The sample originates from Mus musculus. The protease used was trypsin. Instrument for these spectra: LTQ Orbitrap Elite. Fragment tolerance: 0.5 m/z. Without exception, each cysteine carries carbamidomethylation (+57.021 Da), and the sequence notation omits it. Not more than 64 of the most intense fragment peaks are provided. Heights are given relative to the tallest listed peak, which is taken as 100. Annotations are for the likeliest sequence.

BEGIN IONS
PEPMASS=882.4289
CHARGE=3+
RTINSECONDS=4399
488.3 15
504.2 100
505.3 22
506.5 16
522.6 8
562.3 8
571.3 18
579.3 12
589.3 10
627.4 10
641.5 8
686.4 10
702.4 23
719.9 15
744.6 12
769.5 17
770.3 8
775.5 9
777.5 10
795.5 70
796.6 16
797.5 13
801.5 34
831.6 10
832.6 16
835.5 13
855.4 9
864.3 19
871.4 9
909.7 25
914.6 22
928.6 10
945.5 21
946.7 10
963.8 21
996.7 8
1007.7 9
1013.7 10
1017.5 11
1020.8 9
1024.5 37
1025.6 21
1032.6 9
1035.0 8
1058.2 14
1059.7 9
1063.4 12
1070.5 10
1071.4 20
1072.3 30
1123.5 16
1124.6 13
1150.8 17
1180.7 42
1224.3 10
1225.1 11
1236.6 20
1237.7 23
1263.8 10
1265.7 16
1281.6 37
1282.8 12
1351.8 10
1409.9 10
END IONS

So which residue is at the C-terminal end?
The residue is lysine (K).

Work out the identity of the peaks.
y4 504.2
y7 +PGH 795.5
y8 +N 909.7
y9 +D 1024.5
y12 +TGV 1281.6
y13 +Q 1409.9
y17^2 963.8
y19^2 +TL 1070.5
y22^2 +SGY 1224.3
b8 835.5
b11 +QCI 1236.6
y7-H2O 777.5
b5-H2O 488.3
b6-H2O 589.3
b7-H2O 702.4
b9-H2O 945.5
y5 or y12^2 641.5
b10 or y10 1123.5
y11 or y21^2 1180.7
y4+i 505.3
y7+i 796.6
b9-H2O+i 946.7
y9+i 1025.6
y12+i 1282.8

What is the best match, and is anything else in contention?
TPSGYTLDQCIQTGVDNPGHPFIK
Confidence: high, 99%

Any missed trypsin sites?
It has none.

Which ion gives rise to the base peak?
The signal at m/z 504.2 is annotated y4: the last 4 residues (PFIK), charge 1+.

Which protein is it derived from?
Creatine kinase S-type, mitochondrial (Ckmt2, Q6P8J7), residues 81 to 104.